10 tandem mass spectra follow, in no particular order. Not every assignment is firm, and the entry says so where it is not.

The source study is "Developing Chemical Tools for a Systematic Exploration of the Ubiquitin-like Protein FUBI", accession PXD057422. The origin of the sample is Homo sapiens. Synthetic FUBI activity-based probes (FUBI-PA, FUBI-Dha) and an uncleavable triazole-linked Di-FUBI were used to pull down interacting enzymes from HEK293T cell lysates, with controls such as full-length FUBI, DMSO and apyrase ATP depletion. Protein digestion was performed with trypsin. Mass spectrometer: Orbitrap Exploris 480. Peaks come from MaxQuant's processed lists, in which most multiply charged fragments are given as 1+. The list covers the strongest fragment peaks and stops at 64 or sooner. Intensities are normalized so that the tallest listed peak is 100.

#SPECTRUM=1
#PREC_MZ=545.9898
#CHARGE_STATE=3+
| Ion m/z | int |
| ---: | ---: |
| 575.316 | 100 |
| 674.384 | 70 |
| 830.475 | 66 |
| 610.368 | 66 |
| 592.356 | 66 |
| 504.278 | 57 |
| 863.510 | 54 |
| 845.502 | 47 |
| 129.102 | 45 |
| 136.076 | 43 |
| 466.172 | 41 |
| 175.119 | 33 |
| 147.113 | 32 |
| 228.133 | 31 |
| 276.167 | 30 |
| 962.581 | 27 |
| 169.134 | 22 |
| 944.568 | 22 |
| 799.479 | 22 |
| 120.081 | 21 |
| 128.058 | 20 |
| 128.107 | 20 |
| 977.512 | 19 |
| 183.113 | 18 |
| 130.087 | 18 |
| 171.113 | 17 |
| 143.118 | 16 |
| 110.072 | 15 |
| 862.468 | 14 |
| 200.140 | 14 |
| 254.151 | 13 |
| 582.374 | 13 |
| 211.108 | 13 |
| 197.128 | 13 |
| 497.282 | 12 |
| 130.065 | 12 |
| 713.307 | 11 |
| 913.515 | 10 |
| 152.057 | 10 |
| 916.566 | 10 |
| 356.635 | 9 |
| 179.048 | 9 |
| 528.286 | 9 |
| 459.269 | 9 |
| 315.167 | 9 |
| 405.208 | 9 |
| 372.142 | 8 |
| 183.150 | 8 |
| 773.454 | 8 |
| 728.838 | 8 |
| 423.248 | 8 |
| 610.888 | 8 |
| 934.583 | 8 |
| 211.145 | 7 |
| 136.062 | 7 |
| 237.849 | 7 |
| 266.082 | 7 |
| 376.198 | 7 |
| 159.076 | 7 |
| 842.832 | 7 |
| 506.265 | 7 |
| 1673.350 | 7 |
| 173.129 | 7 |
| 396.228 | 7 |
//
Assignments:
- 175.119: y1 +R
- 276.167: y2 +T
- 405.208: y3 +E
- 504.278: y4 +V
- 575.316: y5 +A
- 674.384: y6 +V
- 773.454: y7 +V
- 830.475: y8 +G
- 497.282: b5
- 610.368: b6 +I
- 863.510: b9 +PVG
- 962.581: b10 +V
- 592.356: b6-H2O
- 845.502: b9-H2O
- 944.568: b10-H2O
- 582.374: a6
- 934.583: a10
- 143.118: int. LG-CO
- 169.134: int. PV-CO
- 171.113: int. LG
- 183.150: int. IP-CO
- 197.128: int. PV
- 211.145: int. IP
- 228.133: int. LGG
- 254.151: int. PVG
Hits: {"[Acetyl]-ARLGGIPVGVVAVETR": "likely"}

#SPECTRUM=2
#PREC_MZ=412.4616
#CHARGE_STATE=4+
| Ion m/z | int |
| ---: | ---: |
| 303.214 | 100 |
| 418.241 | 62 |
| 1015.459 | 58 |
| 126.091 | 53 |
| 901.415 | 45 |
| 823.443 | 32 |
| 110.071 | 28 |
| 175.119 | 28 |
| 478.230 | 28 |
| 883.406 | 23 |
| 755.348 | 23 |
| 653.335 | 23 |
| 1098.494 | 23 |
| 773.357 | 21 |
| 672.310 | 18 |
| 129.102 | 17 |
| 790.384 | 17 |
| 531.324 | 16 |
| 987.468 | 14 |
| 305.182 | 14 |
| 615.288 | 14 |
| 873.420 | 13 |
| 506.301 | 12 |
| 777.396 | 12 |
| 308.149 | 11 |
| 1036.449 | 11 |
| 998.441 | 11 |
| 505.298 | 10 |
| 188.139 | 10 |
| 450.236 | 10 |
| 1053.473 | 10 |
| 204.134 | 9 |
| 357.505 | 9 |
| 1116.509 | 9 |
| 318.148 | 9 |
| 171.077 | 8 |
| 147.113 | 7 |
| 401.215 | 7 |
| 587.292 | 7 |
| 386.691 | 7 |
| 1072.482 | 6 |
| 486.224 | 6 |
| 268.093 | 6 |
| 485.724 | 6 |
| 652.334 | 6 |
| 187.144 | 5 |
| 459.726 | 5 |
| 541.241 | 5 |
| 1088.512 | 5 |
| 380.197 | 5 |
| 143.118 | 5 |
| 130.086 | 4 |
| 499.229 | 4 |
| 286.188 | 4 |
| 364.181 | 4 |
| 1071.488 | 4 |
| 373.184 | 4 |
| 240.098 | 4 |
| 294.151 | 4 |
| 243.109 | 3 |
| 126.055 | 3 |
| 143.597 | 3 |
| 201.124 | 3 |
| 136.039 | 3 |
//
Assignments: none
Hits: none found

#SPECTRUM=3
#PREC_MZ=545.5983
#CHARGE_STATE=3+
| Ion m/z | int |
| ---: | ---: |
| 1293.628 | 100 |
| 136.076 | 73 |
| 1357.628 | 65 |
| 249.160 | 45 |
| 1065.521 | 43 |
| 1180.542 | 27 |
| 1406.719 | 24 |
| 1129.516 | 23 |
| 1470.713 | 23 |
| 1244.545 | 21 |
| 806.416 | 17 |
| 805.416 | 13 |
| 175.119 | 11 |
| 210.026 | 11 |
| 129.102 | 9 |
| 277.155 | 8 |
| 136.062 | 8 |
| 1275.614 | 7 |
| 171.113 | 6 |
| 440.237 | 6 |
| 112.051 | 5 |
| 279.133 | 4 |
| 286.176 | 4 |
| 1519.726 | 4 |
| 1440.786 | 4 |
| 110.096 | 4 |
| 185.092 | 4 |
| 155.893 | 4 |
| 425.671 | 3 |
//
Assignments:
- 175.119: y1 +R
- 440.237: y3 +HQ
- 1129.516: y9
- 1244.545: y10 +D
- 1357.628: y11 +L
- 1470.713: y12 +L
- 277.155: b2 +YL
- 1065.521: y9-CH4SO
- 1180.542: y10-CH4SO
- 1293.628: y11-CH4SO
- 1406.719: y12-CH4SO
- 249.160: a2
- 136.076: imm Y
Hits: {"YLLDGM[Oxidation]RAEEHQR with an M+1 precursor": "confident"}

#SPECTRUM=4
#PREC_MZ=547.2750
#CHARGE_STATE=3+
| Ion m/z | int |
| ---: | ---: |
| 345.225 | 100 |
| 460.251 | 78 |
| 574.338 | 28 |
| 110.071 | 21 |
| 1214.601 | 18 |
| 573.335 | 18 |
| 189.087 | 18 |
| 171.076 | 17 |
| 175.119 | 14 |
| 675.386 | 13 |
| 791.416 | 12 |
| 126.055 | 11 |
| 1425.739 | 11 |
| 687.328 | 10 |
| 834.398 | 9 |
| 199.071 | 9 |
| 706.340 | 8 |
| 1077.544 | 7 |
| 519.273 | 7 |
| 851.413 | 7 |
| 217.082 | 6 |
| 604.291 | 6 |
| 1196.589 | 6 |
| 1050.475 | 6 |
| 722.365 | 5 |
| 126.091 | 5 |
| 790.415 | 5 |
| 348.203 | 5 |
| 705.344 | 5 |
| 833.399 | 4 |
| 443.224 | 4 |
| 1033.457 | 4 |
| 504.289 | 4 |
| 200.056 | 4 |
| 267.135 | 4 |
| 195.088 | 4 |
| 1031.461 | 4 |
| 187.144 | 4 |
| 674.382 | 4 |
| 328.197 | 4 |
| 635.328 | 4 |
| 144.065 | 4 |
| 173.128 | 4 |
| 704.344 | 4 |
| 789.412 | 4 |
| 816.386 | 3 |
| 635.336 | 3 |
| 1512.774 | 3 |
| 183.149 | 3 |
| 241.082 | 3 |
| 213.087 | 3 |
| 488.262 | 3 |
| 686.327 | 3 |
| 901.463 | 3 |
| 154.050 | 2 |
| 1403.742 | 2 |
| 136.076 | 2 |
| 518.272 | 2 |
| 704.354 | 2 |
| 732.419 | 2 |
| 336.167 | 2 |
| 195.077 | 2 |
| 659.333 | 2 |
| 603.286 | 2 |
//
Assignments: none
Hits: unidentified

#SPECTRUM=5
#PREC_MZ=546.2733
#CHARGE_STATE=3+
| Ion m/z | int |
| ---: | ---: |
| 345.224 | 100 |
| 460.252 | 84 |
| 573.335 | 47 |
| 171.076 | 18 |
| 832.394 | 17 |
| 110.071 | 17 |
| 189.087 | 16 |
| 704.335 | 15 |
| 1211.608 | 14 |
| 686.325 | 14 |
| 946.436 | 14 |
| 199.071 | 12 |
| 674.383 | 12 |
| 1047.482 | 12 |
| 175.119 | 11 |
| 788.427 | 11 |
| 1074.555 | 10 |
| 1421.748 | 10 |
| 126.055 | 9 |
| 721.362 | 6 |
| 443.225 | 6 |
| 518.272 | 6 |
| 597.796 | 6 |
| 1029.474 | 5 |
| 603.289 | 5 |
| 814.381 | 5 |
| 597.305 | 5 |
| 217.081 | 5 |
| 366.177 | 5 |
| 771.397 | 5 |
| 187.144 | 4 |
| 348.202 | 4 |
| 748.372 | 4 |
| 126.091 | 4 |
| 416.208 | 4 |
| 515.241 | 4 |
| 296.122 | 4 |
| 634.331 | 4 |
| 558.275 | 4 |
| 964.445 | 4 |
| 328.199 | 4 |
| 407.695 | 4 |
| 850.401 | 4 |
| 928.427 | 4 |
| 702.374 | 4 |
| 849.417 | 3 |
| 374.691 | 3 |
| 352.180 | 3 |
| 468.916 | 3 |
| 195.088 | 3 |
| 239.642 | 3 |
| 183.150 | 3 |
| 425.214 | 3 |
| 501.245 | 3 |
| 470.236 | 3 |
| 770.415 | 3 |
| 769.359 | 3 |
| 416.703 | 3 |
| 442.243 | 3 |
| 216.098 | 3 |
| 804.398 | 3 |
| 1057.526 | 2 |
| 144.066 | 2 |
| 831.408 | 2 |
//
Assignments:
- 175.119: y1 +R
- 345.224: y2 +K[Acetyl]
- 460.252: y3 +D
- 573.335: y4 +L
- 328.199: y2-NH3
- 442.243: y3-H2O
- 443.225: y3-NH3
- 416.208: int. MGAR
- 126.091: imm K(ac)-NH3
Hits: {"MTAWTMGARGLDK[Acetyl]R with an M+1 precursor": "possible"}

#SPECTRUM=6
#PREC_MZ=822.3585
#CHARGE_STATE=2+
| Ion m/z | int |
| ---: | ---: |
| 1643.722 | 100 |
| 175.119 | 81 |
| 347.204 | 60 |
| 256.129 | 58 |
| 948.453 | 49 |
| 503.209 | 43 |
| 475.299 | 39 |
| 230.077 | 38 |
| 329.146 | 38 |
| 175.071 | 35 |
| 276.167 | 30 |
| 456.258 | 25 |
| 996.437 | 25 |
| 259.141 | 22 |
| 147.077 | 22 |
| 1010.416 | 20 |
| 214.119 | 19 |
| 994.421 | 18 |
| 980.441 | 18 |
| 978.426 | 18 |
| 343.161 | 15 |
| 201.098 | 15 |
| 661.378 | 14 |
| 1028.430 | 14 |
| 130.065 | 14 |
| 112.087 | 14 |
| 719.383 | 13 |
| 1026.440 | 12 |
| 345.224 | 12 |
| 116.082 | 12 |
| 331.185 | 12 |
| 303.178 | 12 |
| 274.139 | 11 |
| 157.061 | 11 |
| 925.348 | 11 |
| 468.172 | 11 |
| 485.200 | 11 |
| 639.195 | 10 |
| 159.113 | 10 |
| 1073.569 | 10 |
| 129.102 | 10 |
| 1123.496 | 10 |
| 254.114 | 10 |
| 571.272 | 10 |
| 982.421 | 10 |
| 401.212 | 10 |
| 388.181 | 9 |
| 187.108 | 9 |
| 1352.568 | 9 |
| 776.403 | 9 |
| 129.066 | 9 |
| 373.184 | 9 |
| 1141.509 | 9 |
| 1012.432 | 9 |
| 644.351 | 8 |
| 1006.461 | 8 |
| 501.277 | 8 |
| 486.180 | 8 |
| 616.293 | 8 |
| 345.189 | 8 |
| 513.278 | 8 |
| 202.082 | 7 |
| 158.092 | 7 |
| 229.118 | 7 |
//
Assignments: none
Hits: unknown

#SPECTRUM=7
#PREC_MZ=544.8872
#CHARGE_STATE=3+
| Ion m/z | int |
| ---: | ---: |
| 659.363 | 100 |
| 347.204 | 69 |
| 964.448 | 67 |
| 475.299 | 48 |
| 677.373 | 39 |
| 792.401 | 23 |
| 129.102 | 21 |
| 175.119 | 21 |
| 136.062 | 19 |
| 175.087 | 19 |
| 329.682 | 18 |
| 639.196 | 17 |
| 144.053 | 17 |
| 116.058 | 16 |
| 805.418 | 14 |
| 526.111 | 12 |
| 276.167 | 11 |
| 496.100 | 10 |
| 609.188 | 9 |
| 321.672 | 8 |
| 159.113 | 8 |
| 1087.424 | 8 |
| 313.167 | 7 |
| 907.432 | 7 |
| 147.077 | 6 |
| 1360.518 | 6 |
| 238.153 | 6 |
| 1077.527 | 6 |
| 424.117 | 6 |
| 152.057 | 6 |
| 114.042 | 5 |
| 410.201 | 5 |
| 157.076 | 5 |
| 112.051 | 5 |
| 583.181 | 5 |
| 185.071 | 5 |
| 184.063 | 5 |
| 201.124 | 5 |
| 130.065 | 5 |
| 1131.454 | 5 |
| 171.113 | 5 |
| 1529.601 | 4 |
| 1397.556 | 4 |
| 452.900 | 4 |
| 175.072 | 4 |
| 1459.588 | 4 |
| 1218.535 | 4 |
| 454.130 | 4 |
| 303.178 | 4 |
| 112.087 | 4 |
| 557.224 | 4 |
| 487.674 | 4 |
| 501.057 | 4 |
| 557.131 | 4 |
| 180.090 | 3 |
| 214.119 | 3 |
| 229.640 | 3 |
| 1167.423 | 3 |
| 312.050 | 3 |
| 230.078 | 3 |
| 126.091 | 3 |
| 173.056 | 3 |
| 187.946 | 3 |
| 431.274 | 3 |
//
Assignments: none
Hits: unknown

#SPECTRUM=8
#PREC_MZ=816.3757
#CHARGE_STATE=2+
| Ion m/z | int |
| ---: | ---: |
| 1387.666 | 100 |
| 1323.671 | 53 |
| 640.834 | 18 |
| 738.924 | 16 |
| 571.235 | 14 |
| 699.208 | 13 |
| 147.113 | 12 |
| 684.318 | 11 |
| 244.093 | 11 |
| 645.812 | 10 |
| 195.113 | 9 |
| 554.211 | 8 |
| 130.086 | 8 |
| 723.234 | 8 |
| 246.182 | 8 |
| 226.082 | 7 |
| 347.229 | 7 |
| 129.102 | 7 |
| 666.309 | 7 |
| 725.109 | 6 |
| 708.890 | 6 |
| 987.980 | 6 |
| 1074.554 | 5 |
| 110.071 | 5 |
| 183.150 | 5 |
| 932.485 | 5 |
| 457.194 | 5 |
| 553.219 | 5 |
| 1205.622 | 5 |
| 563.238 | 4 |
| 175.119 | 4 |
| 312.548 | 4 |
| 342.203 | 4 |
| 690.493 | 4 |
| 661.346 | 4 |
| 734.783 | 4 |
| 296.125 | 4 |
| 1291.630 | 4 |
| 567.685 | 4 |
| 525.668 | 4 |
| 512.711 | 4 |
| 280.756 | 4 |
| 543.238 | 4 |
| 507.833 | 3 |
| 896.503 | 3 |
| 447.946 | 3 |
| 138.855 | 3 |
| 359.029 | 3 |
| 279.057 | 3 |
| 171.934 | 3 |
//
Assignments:
- 147.113: y1 +K
- 246.182: y2 +V
- 347.229: y3 +T
- 932.485: y8
- 645.812: y11++ +PM[Oxidation]N
- 1387.666: y12 +P
- 244.093: b2 +EN
- 129.102: y1-H2O
- 130.086: y1-NH3
- 1323.671: y12-CH4SO
- 226.082: b2-H2O
Hits: {"ENPPM[Oxidation]NSPC[Carbamidomethyl]QITVK with an M+1 precursor": "possible", "ENPPM[Oxidation]N[Deamidated]SPC[Carbamidomethyl]QITVK": "unlikely", "EN[Deamidated]PPM[Oxidation]NSPC[Carbamidomethyl]QITVK": "unlikely"}
The 1 Da shift has two readings: isotope or deamidation.

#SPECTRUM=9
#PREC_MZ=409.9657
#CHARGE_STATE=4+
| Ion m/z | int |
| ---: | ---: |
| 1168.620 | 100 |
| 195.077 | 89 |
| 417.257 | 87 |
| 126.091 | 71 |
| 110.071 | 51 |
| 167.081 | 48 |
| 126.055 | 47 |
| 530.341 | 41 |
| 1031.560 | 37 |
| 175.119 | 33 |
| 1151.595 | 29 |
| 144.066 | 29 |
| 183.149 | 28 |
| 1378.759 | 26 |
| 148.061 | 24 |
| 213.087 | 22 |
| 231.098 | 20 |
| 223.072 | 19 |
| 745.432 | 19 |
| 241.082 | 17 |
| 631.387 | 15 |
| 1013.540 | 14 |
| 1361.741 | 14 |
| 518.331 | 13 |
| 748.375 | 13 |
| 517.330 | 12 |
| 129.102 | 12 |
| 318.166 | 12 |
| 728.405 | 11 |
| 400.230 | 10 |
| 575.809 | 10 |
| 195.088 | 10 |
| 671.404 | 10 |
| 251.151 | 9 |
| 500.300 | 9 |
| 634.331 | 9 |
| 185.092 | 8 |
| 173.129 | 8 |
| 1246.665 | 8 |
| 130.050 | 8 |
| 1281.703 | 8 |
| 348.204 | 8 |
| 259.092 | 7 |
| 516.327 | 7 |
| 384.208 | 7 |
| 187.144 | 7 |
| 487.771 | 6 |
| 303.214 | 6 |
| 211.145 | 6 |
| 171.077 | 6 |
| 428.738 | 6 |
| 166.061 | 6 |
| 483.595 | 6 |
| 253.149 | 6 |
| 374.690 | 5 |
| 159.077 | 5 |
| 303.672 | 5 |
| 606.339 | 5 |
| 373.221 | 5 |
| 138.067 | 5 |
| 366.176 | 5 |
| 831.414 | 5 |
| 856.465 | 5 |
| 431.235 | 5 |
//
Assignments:
- 175.119: y1 +R
- 303.214: y2 +K
- 417.257: y3 +N
- 530.341: y4 +I
- 631.387: y5 +T
- 745.432: y6 +N
- 373.221: y6++
- 487.771: y8++ +TQ
- 1031.560: y9 +G
- 1168.620: y10 +H
- 1281.703: y11 +L
- 1378.759: y12 +P
- 259.092: b2 +[Acetyl]-ES
- 400.230: y3-NH3
- 728.405: y6-NH3
- 856.465: y7-NH3
- 428.738: y7-NH3++
- 1013.540: y9-H2O
- 1151.595: y10-NH3
- 575.809: y10-H2O++
- 1361.741: y12-NH3
- 241.082: b2-H2O
- 144.066: a1
- 231.098: a2
- 159.077: int. GT
- 167.081: int. SP-H2O
- 183.149: int. PL-CO
- 185.092: int. SP
- 195.088: int. HG
- 211.145: int. PL
- 251.151: int. LH
- 348.204: int. PLH
- 634.331: int. PLHGTQ
- 110.071: imm H
Hits: {"[Acetyl]-ESPLHGTQNTINKR": "likely"}

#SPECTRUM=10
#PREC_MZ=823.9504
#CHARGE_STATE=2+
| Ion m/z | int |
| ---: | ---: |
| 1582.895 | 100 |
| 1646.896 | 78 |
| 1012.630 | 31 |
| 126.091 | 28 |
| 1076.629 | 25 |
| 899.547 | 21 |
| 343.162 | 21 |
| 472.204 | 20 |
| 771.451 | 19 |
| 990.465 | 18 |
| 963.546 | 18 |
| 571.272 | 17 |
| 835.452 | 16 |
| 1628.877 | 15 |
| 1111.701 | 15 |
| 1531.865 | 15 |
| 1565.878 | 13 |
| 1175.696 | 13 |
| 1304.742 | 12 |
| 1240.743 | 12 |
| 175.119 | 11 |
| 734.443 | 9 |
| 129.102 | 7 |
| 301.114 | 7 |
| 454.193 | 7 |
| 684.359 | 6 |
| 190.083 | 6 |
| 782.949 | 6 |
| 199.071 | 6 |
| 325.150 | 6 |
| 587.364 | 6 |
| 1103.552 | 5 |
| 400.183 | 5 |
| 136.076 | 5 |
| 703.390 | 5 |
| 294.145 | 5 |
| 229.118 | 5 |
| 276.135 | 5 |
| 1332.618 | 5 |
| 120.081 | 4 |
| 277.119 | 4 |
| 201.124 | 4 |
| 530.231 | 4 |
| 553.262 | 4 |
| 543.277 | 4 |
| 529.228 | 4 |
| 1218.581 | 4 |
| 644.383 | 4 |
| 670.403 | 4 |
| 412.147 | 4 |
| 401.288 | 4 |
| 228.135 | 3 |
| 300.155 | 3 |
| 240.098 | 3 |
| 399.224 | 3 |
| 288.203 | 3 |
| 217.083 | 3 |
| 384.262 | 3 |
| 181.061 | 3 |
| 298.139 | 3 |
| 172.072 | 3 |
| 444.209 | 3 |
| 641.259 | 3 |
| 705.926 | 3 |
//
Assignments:
- 175.119: y1 +R
- 288.203: y2 +L
- 401.288: y3 +L
- 587.364: y4 +W
- 835.452: y6 +TM[Oxidation]
- 963.546: y7 +K
- 1076.629: y8 +L
- 1175.696: y9 +V
- 1304.742: y10 +E
- 1531.865: y12 +GK[Acetyl]
- 343.162: b3 +N[Deamidated]GK[Acetyl]
- 472.204: b4 +E
- 571.272: b5 +V
- 684.359: b6 +L
- 384.262: y3-NH3
- 670.403: y5-CH4SO
- 771.451: y6-CH4SO
- 899.547: y7-CH4SO
- 1012.630: y8-CH4SO
- 1111.701: y9-CH4SO
- 1240.743: y10-CH4SO
- 325.150: b3-H2O
- 454.193: b4-H2O
- 553.262: b5-H2O
- 444.209: a4
- 543.277: a5
- 1646.896: parent
- 399.224: int. K[Acetyl]EV
- 126.091: imm K(ac)-NH3
Hits: {"N[Deamidated]GK[Acetyl]EVLKTM[Oxidation]WLLR": "probable"}